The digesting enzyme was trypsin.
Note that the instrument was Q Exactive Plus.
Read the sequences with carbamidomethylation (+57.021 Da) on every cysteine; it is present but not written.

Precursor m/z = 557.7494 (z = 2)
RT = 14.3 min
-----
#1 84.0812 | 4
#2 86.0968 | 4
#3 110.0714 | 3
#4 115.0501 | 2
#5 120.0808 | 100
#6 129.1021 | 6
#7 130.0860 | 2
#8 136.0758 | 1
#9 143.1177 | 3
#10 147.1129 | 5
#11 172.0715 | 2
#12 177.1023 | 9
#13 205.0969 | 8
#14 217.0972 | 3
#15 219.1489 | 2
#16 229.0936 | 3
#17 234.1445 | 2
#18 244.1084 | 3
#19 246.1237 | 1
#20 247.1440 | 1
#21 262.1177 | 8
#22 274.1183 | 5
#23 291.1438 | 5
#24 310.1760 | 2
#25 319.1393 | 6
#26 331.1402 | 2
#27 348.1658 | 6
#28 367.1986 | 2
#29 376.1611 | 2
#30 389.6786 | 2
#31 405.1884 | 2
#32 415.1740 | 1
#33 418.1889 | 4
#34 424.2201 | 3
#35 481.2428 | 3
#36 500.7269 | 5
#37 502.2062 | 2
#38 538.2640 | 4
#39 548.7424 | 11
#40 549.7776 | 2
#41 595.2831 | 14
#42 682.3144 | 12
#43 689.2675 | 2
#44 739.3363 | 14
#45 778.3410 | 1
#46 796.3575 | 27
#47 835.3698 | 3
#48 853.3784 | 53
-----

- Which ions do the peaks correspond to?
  [(147.11, "y1 +K"), (310.18, "y2 +Y"), (367.20, "y3 +G"), (424.22, "y4 +G"), (481.24, "y5 +G"), (538.26, "y6 +G"), (595.28, "y7 +G"), (682.31, "y8 +S"), (739.34, "y9 +G"), (796.36, "y10 +G"), (853.38, "y11 +G"), (500.73, "y12^2 +F"), (115.05, "b2 +GG"), (262.12, "b3 +F"), (319.14, "b4 +G"), (376.16, "b5 +G"), (129.10, "y1-18"), (130.09, "y1-17"), (778.34, "y10-18"), (389.68, "y10-18^2"), (835.37, "y11-18"), (418.19, "y11-18^2"), (244.11, "b3-18"), (415.17, "b6-18"), (502.21, "b7-18"), (291.14, "a4"), (348.17, "a5"), (548.74, "precursor-18^2"), (172.07, "int(GGG)"), (177.10, "int(GF-28)"), (205.10, "int(GF)"), (229.09, "int(GGGG)"), (84.08, "K-17 immonium"), (120.08, "F immonium"), (136.08, "Y immonium")]

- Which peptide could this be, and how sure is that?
  GGFGGGSGGGGGYK, probability 0.99

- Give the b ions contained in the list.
  b2, b3, b4 and b5.

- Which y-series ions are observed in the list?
  y1, y2, y3, y4, y5, y6, y7, y8, y9, y10, y11 and y12.

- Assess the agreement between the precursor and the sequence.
  With a calculated m/z of 557.7492, the error comes to +0.3 ppm.

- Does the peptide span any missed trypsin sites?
  No site was missed.